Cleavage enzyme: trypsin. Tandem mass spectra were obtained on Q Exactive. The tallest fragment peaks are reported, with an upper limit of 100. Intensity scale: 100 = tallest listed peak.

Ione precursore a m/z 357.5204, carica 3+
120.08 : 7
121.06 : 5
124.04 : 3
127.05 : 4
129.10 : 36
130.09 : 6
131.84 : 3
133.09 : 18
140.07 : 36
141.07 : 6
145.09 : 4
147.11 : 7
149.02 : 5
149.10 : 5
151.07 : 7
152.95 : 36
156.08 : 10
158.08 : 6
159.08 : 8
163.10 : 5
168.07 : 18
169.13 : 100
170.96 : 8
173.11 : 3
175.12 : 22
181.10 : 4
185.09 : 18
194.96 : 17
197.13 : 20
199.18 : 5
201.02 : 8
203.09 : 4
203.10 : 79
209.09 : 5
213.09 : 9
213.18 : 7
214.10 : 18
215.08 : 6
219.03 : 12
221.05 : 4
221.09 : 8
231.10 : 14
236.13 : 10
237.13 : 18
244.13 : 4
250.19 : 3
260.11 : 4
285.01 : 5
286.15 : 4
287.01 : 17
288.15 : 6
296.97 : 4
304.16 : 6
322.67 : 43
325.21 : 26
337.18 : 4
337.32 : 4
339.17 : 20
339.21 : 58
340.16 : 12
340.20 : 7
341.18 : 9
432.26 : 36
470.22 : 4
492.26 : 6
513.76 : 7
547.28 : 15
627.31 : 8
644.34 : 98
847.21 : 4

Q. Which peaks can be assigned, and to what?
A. 175.12 y1; 304.16 y2; 432.26 y3; 547.28 y4; 644.34 y5; 322.67 y5(2+); 231.10 b2; 286.15 y2-18; 627.31 y5-17; 213.09 b2-18; 203.10 a2; 341.18 PDK internal; 470.22 PDKE internal

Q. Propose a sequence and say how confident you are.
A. TEPVPDKER 99%

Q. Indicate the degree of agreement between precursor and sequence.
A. Taking 357.5207 as the calculated m/z, the error equals -0.9 ppm.

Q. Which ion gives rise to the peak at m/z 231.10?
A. The peak at m/z 231.10 belongs to b2, i.e. the first 2 residues (TE), charge 1+.